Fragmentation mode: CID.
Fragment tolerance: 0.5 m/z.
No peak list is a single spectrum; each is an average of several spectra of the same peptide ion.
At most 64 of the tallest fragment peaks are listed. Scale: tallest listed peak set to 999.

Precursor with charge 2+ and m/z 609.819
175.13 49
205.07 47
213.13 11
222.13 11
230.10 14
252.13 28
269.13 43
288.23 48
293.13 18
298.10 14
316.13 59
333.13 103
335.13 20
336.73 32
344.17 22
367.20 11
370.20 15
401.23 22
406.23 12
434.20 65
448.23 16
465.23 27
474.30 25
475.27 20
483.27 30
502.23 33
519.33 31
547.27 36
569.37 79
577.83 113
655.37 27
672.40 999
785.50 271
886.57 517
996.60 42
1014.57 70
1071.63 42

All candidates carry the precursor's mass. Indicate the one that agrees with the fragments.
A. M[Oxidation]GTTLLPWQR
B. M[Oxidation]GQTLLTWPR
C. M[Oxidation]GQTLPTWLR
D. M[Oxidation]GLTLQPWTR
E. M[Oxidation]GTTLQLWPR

Answer C: M[Oxidation]GQTLPTWLR.

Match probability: 99%
Fragment assignments: y1+ at 175.13; b2+ at 205.07; y2+ at 288.23; b3-NH3+ at 316.13; b3+ at 333.13; y5++ at 336.73; a4+ at 406.23; b4+ at 434.20; y3+ at 474.30; a5+ at 519.33; b5+ at 547.27; y5-NH3+ at 655.37; y5+ at 672.40; y6+ at 785.50; y7+ at 886.57; y8-H2O+ at 996.60; y8+ at 1014.57; y9+ at 1071.63